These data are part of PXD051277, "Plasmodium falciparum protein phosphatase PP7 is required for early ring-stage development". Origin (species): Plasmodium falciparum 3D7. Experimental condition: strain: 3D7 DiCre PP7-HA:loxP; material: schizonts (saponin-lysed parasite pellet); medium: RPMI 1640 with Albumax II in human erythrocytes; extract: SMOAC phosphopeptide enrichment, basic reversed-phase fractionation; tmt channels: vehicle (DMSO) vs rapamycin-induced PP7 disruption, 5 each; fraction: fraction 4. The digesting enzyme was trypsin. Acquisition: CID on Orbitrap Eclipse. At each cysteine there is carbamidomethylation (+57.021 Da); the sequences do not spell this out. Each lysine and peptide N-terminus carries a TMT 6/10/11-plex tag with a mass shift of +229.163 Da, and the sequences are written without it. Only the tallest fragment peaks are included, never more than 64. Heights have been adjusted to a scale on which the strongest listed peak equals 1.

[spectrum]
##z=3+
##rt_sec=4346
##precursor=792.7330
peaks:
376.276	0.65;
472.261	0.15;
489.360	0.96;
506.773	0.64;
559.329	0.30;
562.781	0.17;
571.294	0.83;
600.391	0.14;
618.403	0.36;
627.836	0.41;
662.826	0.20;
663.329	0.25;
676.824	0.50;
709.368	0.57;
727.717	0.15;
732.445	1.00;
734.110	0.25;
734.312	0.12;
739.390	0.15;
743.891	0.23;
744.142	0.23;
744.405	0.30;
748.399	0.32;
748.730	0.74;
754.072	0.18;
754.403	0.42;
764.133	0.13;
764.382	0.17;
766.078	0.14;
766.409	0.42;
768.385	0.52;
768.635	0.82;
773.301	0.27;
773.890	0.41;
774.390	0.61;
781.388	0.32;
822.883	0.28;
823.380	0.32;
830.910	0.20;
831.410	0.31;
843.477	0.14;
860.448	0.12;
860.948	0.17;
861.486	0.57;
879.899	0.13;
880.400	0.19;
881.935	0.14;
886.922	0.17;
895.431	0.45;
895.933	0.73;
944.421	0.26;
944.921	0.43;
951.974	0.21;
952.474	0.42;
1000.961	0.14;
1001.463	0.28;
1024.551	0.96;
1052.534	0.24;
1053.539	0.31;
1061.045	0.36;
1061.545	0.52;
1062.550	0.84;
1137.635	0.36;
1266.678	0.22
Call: SLERNNS[Phospho]EIYENELK
Est. probability: 99%
Theoretical neutral mass: 2375.1776 Da; Precursor mass error: -0.2 ppm; Bonds covered: 10 of 14; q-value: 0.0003; Taxon: Plasmodium falciparum
Identified fragments: 376.276 y1 | 489.360 y2 | 618.403 y3 | 732.445 y4 | 861.486 y5 | 1024.551 y6 | 1137.635 y7 | 1266.678 y8 | 559.329 b3 | 472.261 b6²⁺ | 676.824 b9²⁺ | 822.883 b11²⁺ | 879.899 b12²⁺ | 944.421 b13²⁺ | 1000.961 b14²⁺ | 600.391 y3-H2O | 843.477 y5-H2O | 860.448 y12-H3PO4²⁺ | 506.773 b7-H3PO4²⁺ | 571.294 b8-H3PO4²⁺ | 627.836 b9-H3PO4²⁺ | 709.368 b10-H3PO4²⁺ | 773.890 b11-H3PO4²⁺ | 830.910 b12-H3PO4²⁺ | 895.431 b13-H3PO4²⁺ | 951.974 b14-H3PO4²⁺ | 774.390 b11-H3PO4²⁺ 13C | 823.380 b11²⁺ 13C | 831.410 b12-H3PO4²⁺ 13C | 860.948 y12-H3PO4²⁺ 13C | 880.400 b12²⁺ 13C | 895.933 b13-H3PO4²⁺ 13C | 944.921 b13²⁺ 13C | 952.474 b14-H3PO4²⁺ 13C | 1001.463 b14²⁺ 13C